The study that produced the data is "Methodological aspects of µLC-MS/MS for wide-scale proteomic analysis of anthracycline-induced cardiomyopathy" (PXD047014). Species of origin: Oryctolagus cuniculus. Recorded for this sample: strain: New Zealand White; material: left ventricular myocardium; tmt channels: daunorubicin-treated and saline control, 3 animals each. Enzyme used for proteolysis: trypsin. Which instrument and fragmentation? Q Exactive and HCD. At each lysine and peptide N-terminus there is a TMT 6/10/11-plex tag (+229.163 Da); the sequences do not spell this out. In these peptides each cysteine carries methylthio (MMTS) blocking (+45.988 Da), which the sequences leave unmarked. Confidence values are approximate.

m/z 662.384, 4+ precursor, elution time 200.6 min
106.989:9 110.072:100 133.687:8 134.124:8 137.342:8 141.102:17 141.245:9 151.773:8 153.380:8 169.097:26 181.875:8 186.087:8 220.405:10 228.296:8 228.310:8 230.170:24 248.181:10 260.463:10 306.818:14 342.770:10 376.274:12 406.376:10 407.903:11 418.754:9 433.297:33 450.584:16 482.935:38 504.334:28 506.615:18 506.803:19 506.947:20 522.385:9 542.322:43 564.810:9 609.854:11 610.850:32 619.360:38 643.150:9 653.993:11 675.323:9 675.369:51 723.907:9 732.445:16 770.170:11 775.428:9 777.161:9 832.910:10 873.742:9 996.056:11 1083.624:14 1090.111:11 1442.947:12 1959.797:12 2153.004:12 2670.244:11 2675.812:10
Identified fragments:
376.274  y1
433.297  y2
504.334  y3
619.360  y4
732.445  y5
506.803  b7++
542.322  b8++
610.850  b9++
675.369  b10++
450.584  b10+++
482.935  b11+++
506.615  b12+++
141.102  internal-PA-CO
169.097  internal-PA
186.087  internal-QG
110.072  imm(H)
230.170  tag ion
506.947  b12+++ isotope
Rank 1: RLEAELAAHEPAIQGVLDAGK
Confidence in the match: near certain, 99%
PTMs: only the fixed ones
Chemical formula: C111[13C]8H198N30[15N]2O35
Theoretical neutral mass: 2645.4906 Da
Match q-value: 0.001
Protein: Spectrin alpha chain, non-erythrocytic 1 (SPTAN1, G1T346)
Organism: Oryctolagus cuniculus
Precursor neutral mass: 2645.507 Da